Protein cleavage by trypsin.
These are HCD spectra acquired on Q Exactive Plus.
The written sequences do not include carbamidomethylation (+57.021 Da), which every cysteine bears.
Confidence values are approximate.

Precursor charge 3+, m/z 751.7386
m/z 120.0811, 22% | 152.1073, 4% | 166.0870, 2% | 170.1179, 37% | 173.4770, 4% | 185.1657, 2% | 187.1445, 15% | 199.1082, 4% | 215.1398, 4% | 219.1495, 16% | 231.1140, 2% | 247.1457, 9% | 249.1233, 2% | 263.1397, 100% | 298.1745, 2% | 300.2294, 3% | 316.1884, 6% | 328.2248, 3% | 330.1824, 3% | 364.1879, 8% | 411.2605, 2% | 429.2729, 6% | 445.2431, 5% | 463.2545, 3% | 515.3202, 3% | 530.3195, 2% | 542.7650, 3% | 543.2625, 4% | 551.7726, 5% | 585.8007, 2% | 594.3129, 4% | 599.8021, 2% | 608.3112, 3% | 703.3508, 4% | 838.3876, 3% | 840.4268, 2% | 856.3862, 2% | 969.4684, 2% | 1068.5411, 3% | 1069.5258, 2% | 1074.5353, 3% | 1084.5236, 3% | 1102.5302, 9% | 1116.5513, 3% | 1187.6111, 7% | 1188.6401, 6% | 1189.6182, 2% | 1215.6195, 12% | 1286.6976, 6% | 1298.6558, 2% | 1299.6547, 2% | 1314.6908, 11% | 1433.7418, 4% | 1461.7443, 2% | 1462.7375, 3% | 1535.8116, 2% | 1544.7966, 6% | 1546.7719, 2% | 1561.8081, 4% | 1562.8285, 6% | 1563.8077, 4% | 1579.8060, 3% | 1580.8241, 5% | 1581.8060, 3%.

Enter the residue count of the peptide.
19 residues long.

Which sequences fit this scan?
VFEGNRPTNSIVFTK[+86.0368]LTPF (prob. 90%)

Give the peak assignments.
263.14 (y_2), 120.08 (Imm-F), 219.15 (a_2), 187.14 (int(LT-28)), 1215.62 (b_11), 1314.69 (b_12), 247.15 (b_2), 1102.53 (b_10), 364.19 (y_3), 429.27 (int(TK[+86.0368]L)), 1544.80 (b_14-18), 316.19 (int(TK[+86.0368])), 1286.70 (a_12), 445.24 (int(FTK[+86.0368]-18)), 551.77 (b_10^2), 199.11 (int(PT)), 215.14 (int(LT)), 543.26 (b_10-17^2), 703.35 (b_6), 608.31 (b_11^2), 1074.54 (a_10), 1462.74 (b_13 13C), 300.23 (int(K[+86.0368]L-28)), 463.25 (int(FTK[+86.0368])), 542.77 (b_10-18^2), 328.22 (int(K[+86.0368]L)), 1084.52 (b_10-18), 1461.74 (b_13), 599.80 (b_11-17^2), 231.11 (int(FT-18)), 166.09 (y_1), 411.26 (int(TK[+86.0368]L-18)), 530.32 (int(TK[+86.0368]LT)), 298.17 (int(TK[+86.0368]-18)), 249.12 (int(FT))